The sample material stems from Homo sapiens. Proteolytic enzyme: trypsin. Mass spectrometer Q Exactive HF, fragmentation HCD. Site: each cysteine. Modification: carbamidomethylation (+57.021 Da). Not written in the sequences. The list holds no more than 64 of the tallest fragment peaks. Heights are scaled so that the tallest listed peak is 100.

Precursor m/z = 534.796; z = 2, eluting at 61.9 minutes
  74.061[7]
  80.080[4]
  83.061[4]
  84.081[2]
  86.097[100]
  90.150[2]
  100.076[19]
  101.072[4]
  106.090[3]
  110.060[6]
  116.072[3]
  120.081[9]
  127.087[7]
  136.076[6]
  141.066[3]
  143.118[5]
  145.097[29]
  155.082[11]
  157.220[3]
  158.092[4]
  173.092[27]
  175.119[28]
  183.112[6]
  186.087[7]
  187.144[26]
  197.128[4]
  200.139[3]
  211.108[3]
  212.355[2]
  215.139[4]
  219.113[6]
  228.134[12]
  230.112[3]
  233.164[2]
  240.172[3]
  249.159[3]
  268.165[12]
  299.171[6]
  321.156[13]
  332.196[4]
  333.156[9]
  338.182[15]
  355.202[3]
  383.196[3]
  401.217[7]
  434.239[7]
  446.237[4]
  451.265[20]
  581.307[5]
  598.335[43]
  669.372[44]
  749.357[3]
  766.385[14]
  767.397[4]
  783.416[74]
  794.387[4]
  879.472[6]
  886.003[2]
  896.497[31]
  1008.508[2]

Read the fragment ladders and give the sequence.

With a charge of 2+, the precursor at m/z 534.796 amounts to 1067.577 Da as a neutral molecule.

y ladder from the C-terminus, baseline water + proton = 19.018:
y1 175.119: +156.101 = R
y2 338.182: +163.063 = Y
y3 451.265: +113.083 = L/I
y4 598.335: +147.070 = F
y5 669.372: +71.037 = A
y6 783.416: +114.044 = N
y7 896.497: +113.081 = L/I
Gap between the last y ion and the whole peptide (MH+): 172.09 = tentatively A + T, order unknown

What the steps support is [172.09 Da]LNAFLYR; they leave the rest open. Any L could be I.

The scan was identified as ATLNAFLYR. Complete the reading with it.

172.09: AT, 172.085 by calculation
The whole peptide comes to 1067.576 Da, against 1067.577 measured.

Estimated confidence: confident
Ions assigned: 175.119 (y1), 338.182 (y2), 451.265 (y3), 598.335 (y4), 669.372 (y5), 783.416 (y6), 896.497 (y7), 173.092 (b2), 158.092 (y1-NH3), 321.156 (y2-NH3), 434.239 (y3-NH3), 581.307 (y4-NH3), 766.385 (y6-NH3), 879.472 (y7-NH3), 155.082 (b2-H2O), 268.165 (b3-H2O), 383.196 (b4-NH3), 145.097 (a2), 186.087 (NA internal), 187.144 (TL-CO internal), 197.128 (TL-H2O internal), 200.139 (LN-CO internal), 215.139 (TL internal), 219.113 (AF internal), 228.134 (LN internal), 299.171 (LNA internal), 332.196 (AFL internal), 333.156 (NAF internal), 446.237 (LNAF internal), 74.061 (imm(T)), 86.097 (imm(L/I)), 120.081 (imm(F)), 136.076 (imm(Y))